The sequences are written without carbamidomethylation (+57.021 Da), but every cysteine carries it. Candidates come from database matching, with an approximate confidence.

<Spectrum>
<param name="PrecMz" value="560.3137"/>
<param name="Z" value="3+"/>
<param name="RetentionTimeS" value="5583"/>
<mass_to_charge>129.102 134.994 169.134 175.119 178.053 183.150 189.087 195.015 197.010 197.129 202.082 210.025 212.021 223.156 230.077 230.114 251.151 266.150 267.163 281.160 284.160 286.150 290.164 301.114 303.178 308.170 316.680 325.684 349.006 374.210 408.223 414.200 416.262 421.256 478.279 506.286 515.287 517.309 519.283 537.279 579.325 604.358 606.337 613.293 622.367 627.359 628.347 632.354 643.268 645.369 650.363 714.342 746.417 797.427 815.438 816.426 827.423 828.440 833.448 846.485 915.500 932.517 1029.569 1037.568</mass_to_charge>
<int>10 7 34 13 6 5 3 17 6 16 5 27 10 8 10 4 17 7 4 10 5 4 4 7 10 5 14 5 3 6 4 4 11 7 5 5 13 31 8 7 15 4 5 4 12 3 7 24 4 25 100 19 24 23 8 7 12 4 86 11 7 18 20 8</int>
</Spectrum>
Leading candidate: HLGIGTAPVSTQTLQR
Certainty: secure
Formula: C72H123N23O23 | Theoretical neutral mass: 1677.9162 Da | Intensity explained: 74% | Cleavages seen: 14 of 15 | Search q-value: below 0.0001 | Species: Staphylococcus aureus | Residues the ladder does not order: H1-L2
Assignments: b7 650.363; y7 833.448; int PV-CO 169.134; y4 517.309; y5 645.369; y6 746.417; b7-H2O 632.354; y9 1029.569; y8 932.517; b2 251.151; int PV 197.129; b6 579.325; b7-H2O²⁺ 316.680; y1 175.119; y9²⁺ 515.287; a7 622.367; b9 846.485; y3 416.262; y2 303.178; b6-H2O²⁺ 281.160; y7-H2O 815.438; a2 223.156; b4 421.256; int PVS-H2O 266.150; y7-NH3 816.426; b10-H2O 915.500; y5-NH3 628.347; b8²⁺ 374.210; b5 478.279; y9-H2O²⁺ 506.286; int PVS 284.160; b7²⁺ 325.684; b3 308.170; y7-H2O²⁺ 408.223; y2-NH3 286.150; int TQ 230.114; b6²⁺ 290.164; y5-H2O 627.359; int ST 189.087

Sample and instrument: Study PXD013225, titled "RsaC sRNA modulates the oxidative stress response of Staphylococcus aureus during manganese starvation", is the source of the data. Sampled organism(s): Staphylococcus aureus. The sample: material: cytoplasmic proteins; method: label-free nanoLC-MS/MS. Cleavage enzyme: trypsin.